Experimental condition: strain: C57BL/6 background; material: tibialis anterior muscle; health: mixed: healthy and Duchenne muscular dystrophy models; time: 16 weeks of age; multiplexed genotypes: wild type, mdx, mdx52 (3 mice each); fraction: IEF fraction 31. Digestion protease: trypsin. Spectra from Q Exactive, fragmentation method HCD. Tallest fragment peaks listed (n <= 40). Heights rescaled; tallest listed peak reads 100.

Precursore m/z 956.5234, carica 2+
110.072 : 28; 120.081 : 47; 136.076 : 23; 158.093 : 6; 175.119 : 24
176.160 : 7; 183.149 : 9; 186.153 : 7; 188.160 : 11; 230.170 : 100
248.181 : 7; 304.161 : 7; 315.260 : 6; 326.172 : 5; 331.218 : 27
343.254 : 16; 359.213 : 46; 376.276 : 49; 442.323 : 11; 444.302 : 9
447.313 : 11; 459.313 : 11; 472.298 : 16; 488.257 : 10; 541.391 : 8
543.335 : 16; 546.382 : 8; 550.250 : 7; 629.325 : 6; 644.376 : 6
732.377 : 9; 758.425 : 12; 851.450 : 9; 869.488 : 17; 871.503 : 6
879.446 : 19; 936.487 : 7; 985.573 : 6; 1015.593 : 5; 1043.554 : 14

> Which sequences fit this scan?
1. [TMT6plex]-EIATNLGDFAISLYR	99%

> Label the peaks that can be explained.
120.081 imm(F); 136.076 imm(Y); 158.093 y1-NH3; 175.119 y1; 230.170 whole tag; 331.218 a1; 359.213 b1; 444.302 a2; 472.298 b2; 543.335 b3; 644.376 b4; 758.425 b5; 869.488 y7; 871.503 b6; 1043.554 b8

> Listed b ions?
b1, b2, b3, b4, b5, b6 and b8.